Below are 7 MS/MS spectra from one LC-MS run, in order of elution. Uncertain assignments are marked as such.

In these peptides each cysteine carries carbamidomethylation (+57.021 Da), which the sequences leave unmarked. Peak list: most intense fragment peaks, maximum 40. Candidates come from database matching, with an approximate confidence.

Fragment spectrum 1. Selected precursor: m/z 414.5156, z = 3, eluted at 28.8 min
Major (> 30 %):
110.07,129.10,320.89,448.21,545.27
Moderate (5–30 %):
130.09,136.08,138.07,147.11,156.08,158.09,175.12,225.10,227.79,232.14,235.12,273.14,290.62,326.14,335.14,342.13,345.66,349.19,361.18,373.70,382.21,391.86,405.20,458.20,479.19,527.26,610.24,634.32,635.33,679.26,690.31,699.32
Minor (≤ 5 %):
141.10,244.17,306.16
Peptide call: APHSCGSPSEGR (near certain, 99%)
PTMs: only the fixed ones
Mass error: -0.4 ppm
Species: Mus musculus
Ions assigned:
mz,ion
175.12,y1
232.14,y2
361.18,y3
448.21,y4
545.27,y5
273.14,y5(2+)
306.16,b3
610.24,b6
158.09,y1-NH3
527.26,y5-H2O
679.26,b7-H2O
141.10,a2
225.10,int. HS
235.12,int. PH
110.07,immonium H

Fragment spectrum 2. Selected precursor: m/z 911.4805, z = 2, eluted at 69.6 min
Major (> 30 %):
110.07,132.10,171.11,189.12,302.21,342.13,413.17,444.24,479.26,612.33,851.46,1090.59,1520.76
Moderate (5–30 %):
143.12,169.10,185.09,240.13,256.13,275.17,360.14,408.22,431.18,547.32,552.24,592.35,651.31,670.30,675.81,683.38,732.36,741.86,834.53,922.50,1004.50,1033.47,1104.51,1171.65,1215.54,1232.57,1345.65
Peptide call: DGELHVAEHPAGHLVLK (very likely, 90%)
PTMs: none
Mass error: -3.8 ppm
Species: Mus musculus
Ions assigned:
mz,ion
834.53,y8
1171.65,y11
552.24,b5
651.31,b6
675.81,b13(2+)
732.36,b14(2+)
110.07,immonium H

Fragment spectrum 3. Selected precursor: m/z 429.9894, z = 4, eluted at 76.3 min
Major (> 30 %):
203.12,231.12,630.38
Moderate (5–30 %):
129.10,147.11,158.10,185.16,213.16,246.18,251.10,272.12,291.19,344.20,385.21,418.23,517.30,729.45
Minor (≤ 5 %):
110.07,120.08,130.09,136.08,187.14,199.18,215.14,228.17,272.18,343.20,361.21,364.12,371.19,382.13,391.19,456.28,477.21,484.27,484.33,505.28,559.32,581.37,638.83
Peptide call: LTLLPGHAHSSVLSER (very likely, 90%)
PTMs: none
Mass error: -2.0 ppm
Species: Mus musculus
Ions assigned:
mz,ion
391.19,y3
638.83,y12(2+)
215.14,b2
343.20,b10(3+)
505.28,b10-H2O(2+)
187.14,a2
110.07,immonium H
Probably mixed in: MVLVGDVK (2+, m/z 430.75): y1 147.11, b2 231.12, y2 246.18, b3 344.20, y3 361.21, y4 418.23, y5 517.30, y6 630.38, y7 729.45

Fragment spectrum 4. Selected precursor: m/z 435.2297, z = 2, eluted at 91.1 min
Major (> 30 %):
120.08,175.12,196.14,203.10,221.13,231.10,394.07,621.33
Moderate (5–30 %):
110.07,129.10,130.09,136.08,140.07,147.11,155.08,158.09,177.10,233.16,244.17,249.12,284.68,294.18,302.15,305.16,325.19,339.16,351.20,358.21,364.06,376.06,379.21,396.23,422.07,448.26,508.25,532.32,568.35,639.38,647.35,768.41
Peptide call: TFLEGFR (near certain, 99%)
PTMs: none
Mass error: +0.6 ppm
Species: Mus musculus
Ions assigned:
mz,ion
175.12,y1
379.21,y3
508.25,y4
621.33,y5
768.41,y6
249.12,b2
158.09,y1-NH3
305.16,y2-NH3
221.13,a2
120.08,immonium F

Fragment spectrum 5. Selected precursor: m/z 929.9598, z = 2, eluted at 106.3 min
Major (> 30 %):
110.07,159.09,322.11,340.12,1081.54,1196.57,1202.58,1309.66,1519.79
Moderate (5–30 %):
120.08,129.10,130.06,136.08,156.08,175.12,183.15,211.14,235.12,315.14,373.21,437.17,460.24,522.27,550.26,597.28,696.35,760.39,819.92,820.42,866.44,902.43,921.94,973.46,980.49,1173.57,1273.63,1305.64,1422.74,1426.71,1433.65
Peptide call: SDHPIIDTNGIVMFGSR (near certain, 99%)
PTMs: none
Mass error: +0.4 ppm
Species: Mus musculus
Ions assigned:
mz,ion
175.12,y1
597.28,y5
696.35,y6
980.49,y9
1081.54,y10
1196.57,y11
1309.66,y12
1422.74,y13
1519.79,y14
760.39,y14(2+)
340.12,b3
437.17,b4
550.26,b5
819.92,y15-H2O(2+)
820.42,y15-NH3(2+)
322.11,b3-H2O
183.15,int. PI-CO
211.14,int. PI
235.12,int. HP
110.07,immonium H
120.08,immonium F

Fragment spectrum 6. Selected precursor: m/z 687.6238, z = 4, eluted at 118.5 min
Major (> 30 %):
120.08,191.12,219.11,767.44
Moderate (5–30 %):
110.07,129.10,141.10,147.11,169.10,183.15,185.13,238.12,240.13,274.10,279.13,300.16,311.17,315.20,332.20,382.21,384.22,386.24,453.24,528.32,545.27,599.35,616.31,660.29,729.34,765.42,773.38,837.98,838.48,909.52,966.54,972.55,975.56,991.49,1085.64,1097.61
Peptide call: ASDAPLSTAMKPELLHIQSQVELLR (toss-up, 60%)
Ions assigned:
mz,ion
315.20,y5(2+)
972.55,y8
1085.64,y9
837.98,y14(2+)
274.10,b3
110.07,immonium H

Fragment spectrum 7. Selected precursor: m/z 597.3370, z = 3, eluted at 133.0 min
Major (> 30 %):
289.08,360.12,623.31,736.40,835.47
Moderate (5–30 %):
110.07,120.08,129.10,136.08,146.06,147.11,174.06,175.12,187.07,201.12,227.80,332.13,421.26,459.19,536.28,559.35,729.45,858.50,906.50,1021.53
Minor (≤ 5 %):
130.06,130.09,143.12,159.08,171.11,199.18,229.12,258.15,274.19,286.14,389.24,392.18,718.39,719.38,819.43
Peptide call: IYDITNVLEGIGLIEK (very likely, 90%)
PTMs: none
Mass error: +1.0 ppm
Species: Mus musculus
Ions assigned:
mz,ion
147.11,y1
389.24,y3
559.35,y5
729.45,y7
858.50,y8
392.18,b3
819.43,b7
129.10,y1-H2O
130.09,y1-NH3
258.15,y2-H2O
136.08,immonium Y

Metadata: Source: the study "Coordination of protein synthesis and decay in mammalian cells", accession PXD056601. Species of origin: Mus musculus. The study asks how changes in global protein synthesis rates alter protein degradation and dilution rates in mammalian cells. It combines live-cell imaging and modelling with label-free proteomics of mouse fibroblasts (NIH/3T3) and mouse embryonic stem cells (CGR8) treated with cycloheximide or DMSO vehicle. Proteins were proteolysed with trypsin. Instrument: Orbitrap Exploris 480 (fragmentation by HCD).